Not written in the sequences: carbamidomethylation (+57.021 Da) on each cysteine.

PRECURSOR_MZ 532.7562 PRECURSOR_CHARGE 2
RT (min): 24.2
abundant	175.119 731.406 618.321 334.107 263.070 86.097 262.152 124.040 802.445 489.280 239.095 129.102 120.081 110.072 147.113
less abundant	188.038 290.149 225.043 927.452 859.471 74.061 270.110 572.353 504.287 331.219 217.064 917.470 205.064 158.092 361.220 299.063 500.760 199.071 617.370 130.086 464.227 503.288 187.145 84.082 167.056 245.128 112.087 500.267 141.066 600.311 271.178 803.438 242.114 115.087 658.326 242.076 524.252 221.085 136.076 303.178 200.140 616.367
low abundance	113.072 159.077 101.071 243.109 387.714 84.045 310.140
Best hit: M(+15.99)DALEQVSR (0.99)
Chemical formula: C42H73N13O17S
Calculated mass: 1063.4968 Da
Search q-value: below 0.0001
From protein: Beta-lactamase-related domain-containing protein (FRAAL1170, Q0RRI7)
Organism: Frankia alni
Observed mass: 1063.498 Da
Residues the ladder does not order: none
Annotated peaks: 175.119: y1; 262.152: y2; 361.220: y3; 489.280: y4; 618.321: y5; 731.406: y6; 802.445: y7; 917.470: y8; 263.070: b2; 334.107: b3; 158.092: y1-NH3; 600.311: y5-H2O; 199.071: b2-CH4SO; 270.110: b3-CH4SO; 500.760: precursor-CH4SO(2+); 84.045: E-H2O immonium; 86.097: L/I immonium; 101.071: Q immonium; 112.087: R-NH3 immonium

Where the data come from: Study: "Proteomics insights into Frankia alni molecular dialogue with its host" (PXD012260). The biological material was derived from Frankia alni ACN14a. The sample: strain: ACN14a. The peptides come from proteins digested with trypsin. Which instrument? Q Exactive.